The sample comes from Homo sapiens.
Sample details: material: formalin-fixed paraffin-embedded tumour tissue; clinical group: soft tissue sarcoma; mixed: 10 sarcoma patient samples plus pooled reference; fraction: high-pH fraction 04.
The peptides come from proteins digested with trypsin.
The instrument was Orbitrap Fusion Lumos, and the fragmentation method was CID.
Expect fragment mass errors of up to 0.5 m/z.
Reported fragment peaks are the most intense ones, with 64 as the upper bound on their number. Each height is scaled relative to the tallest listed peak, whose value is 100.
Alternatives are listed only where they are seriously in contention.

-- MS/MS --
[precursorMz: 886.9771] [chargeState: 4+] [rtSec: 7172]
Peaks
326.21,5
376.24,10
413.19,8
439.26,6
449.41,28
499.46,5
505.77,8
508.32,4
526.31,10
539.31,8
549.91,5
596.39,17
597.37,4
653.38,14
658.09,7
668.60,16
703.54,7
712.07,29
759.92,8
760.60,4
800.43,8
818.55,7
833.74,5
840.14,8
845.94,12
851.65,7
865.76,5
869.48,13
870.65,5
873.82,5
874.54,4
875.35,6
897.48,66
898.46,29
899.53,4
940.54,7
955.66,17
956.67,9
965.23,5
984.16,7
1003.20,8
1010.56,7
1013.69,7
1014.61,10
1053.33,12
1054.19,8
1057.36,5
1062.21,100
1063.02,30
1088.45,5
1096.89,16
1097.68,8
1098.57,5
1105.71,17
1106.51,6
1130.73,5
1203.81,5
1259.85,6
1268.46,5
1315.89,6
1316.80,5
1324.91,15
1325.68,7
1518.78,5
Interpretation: [TMT6plex]-VVAELQAGTC[Carbamidomethyl]FINNYNVSPVELPFGGYK[TMT6plex] - almost certain
PTMs: a TMT 6/10/11-plex tag on the N-terminus, carbamidomethylation on C10 and a TMT 6/10/11-plex tag on K28
Elemental formula: C157[13C]8H252N36[15N]2O46S
Calculated monoisotopic mass: 3543.8478 Da
Protein match: 4-trimethylaminobutyraldehyde dehydrogenase (ALDH9A1, P49189)
Protein's organism: Homo sapiens
Residues whose order the peaks leave open: V1-Q6, G8-I12, N13-Y15, N16-V17, P19-V20
Ion assignments: 376.24: y1 | 449.41: y6++ | 505.77: y7++ | 539.31: y2 | 596.39: y3 | 597.37: y3 isotope | 653.38: y4 | 668.60: y10++ | 712.07: y11++ | 759.92: b12++ | 800.43: y5 | 818.55: y13++ | 869.48: b6 | 870.65: b6 isotope | 897.48: y6 | 898.46: y6 isotope | 940.54: b7 | 955.66: b15++ | 1010.56: y7 | 1062.21: b17++ | 1105.71: b18++ | 1203.81: b20++ | 1324.91: b22++ | 1518.78: b12